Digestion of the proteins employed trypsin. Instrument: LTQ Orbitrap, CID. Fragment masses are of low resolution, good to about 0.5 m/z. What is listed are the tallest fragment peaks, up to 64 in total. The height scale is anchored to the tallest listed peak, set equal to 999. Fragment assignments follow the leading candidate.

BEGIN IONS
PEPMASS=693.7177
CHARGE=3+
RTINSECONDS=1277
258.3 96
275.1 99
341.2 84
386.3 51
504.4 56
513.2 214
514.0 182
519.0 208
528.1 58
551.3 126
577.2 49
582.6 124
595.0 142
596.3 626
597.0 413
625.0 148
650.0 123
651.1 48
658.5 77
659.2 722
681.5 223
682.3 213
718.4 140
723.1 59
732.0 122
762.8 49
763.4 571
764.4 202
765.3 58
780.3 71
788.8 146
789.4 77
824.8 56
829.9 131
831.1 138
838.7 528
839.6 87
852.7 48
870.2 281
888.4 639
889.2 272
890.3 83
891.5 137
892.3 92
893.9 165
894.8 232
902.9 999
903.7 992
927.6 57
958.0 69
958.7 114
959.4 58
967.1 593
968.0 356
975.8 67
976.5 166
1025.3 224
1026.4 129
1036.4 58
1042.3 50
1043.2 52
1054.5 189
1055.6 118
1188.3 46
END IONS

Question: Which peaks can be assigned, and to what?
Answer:
* 275.1 = y(2) +QK
* 718.4 = y(6)
* 831.1 = y(7) +L
* 888.4 = y(8) +G
* 1025.3 = y(9) +H
* 513.2 = y(9)++
* 1188.3 = y(10) +Y
* 595.0 = y(10)++
* 659.2 = y(11)++ +K
* 870.2 = y(15)++
* 341.2 = b(3) +ALR
* 551.3 = b(5) +PL
* 763.4 = b(7) +PD
* 891.5 = b(8) +K
* 1054.5 = b(9) +Y
* 528.1 = b(9)++
* 596.3 = b(10)++ +H
* 625.0 = b(11)++ +G
* 681.5 = b(12)++ +L
* 732.0 = b(13)++ +T
* 788.8 = b(14)++ +N
* 838.7 = b(15)++ +V
* 902.9 = b(16)++ +E
* 967.1 = b(17)++ +Q
* 386.3 = y(3)-H2O
* 650.0 = y(11)-H2O++
* 1036.4 = b(9)-H2O
* 519.0 = b(9)-H2O++
* 893.9 = b(16)-H2O++
* 958.0 = b(17)-H2O++
* 764.4 = b(7) isotope
* 889.2 = y(8) isotope
* 892.3 = b(8) isotope
* 1026.4 = y(9) isotope
* 1055.6 = b(9) isotope

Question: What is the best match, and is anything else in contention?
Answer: ALRPLPDKYHGLTNVEQK (0.99)